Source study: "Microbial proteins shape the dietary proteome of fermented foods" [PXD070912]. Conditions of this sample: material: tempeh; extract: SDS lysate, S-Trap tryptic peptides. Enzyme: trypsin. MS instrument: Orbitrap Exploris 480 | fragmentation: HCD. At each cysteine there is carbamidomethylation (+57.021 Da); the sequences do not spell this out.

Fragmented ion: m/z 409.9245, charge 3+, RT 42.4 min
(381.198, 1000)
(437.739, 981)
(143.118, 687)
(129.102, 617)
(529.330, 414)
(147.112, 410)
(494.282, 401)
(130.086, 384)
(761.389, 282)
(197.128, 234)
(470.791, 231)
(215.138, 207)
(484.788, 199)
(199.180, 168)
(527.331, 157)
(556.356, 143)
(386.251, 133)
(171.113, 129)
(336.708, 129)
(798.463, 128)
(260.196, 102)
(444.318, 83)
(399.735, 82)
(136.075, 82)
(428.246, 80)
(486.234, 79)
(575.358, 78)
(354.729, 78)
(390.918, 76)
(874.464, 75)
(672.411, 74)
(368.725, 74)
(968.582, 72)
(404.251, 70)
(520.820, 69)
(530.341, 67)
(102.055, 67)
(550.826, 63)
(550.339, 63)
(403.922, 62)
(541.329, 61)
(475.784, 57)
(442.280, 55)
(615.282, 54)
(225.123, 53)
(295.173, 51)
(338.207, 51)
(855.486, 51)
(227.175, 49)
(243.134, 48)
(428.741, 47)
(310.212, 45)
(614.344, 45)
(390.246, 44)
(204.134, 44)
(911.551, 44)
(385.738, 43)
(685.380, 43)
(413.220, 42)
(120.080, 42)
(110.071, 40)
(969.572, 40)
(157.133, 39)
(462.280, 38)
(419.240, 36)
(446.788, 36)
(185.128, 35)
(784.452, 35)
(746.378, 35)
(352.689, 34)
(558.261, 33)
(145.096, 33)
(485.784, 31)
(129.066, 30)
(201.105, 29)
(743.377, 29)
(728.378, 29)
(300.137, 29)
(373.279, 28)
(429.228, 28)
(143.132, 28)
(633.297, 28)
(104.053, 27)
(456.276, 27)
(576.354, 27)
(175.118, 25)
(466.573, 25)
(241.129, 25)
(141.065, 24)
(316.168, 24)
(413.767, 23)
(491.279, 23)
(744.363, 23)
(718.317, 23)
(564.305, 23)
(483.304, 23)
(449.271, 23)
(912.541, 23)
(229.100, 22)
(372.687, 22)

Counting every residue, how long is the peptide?
Its length is 11 residues.

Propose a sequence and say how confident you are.
GLTRKPMALIK
P(correct): 99%
Lower-ranked matches: n/a

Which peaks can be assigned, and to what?
104.053 M immonium, 129.102 y1-H2O, 130.086 y1-NH3, 143.118 a2, 147.112 y1, 171.113 b2, 260.196 y2, 300.137 int(PMA), 316.168 int(MAL), 336.708 y6²⁺, 373.279 y3, 386.251 int(TRK), 390.918 y10³⁺, 403.922 parent-H2O³⁺, 404.251 parent-NH3³⁺, 413.220 int(PMAL), 419.240 b8-H2O²⁺, 428.246 b8²⁺, 444.318 y4, 475.784 b9-H2O²⁺, 483.304 int(TRKP), 484.788 b9²⁺, 520.820 y9-NH3²⁺, 529.330 y9²⁺, 541.329 b10²⁺, 556.356 b5, 575.358 y5, 672.411 y6, 784.452 b7, 855.486 b8